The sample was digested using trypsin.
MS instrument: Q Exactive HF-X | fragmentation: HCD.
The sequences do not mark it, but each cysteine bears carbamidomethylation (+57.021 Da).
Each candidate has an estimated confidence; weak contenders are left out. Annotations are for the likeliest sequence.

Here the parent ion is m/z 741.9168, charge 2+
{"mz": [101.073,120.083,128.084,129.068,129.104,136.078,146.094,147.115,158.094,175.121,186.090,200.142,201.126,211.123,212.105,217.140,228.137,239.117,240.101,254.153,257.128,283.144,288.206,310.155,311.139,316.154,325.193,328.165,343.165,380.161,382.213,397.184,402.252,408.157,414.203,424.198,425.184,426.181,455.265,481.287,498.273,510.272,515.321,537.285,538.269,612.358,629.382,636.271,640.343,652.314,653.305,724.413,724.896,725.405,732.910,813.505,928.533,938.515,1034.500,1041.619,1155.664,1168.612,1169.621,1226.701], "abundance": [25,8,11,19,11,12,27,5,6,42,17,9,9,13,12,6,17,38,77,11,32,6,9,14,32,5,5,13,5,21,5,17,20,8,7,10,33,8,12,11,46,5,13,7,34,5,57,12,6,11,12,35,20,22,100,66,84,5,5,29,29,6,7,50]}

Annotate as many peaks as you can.
175.121 y1 +R, 288.206 y2 +L, 402.252 y3 +N, 629.382 y5 +NL, 813.505 y7 +AI, 928.533 y8 +D, 1041.619 y9 +L, 1155.664 y10 +N, 1226.701 y11 +A, 257.128 b2 +QQ, 328.165 b3 +A, 158.094 y1-NH3, 612.358 y5-NH3, 239.117 b2-H2O, 240.101 b2-NH3, 310.155 b3-H2O, 311.139 b3-NH3, 424.198 b4-H2O, 425.184 b4-NH3, 537.285 b5-H2O, 538.269 b5-NH3, 652.314 b6-H2O, 101.073 a1, 732.910 parent-H2O^2, 186.090 AN internal, 200.142 NL-CO internal, 228.137 NL internal, 343.165 NLD internal, 414.203 ANLD internal, 455.265 INLN internal

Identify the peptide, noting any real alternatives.
QQANLDAINLNLR
Assignment confidence: 99%

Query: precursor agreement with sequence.
Calculation gives m/z 741.9048, hence an error of +16.2 ppm.

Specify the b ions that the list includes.
b2 and b3.